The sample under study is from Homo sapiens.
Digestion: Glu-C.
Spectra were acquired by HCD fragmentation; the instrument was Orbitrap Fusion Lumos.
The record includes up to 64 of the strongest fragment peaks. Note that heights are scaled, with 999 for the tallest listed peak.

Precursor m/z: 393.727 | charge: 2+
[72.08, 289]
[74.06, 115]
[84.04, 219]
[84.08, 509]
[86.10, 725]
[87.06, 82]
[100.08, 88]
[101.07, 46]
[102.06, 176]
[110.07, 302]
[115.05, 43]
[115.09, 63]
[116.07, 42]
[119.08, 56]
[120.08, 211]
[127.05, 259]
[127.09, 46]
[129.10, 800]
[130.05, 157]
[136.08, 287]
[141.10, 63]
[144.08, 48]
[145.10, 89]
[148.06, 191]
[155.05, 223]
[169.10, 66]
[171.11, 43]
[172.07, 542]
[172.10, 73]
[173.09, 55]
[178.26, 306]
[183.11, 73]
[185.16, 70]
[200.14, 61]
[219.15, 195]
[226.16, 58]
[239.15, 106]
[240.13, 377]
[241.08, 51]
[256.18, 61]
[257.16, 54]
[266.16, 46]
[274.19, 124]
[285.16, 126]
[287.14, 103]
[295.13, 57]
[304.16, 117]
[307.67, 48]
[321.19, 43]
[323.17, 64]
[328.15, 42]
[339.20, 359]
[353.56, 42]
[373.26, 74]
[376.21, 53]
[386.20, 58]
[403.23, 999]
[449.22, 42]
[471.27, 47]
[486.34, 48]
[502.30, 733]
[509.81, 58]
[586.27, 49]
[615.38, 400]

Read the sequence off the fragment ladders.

Precursor record: m/z 393.727 | charge 2+ | neutral mass 785.439 Da.

y series, C-terminal residue first, counted from water plus a proton (19.018):
y1 148.06: +129.04 = E
y2 304.16: +156.10 = R
y3 403.23: +99.07 = V
y4 502.30: +99.07 = V
y5 615.38: +113.08 = L/I
The gap from the last y ion to the whole peptide (MH+) is 171.07, which corresponds to a gap, perhaps G + N

The b ions, taken from the N-terminus, build up from a proton (1.007):
b2 172.07: +171.06 = a gap, perhaps G + N
b3 285.16: +113.09 = L/I

Putting the steps together: [171.06 Da]LVVRE. This is not a full sequence. Read L as L or I.

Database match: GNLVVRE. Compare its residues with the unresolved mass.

GN weighs 171.064, for the gap of 171.06.
Peptide mass: 785.440 Da (calculated).

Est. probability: 99%
What each peak is:
V immonium	72.08
E-H2O immonium	84.04
L/I immonium	86.10
N immonium	87.06
E immonium	102.06
y1-H2O	130.05
a2	144.08
y1	148.06
b2-NH3	155.05
b2	172.07
internal-VR	256.18
a3	257.16
b3	285.16
y2-NH3	287.14
y2	304.16
y3-NH3	386.20
y3	403.23
y4	502.30
y5	615.38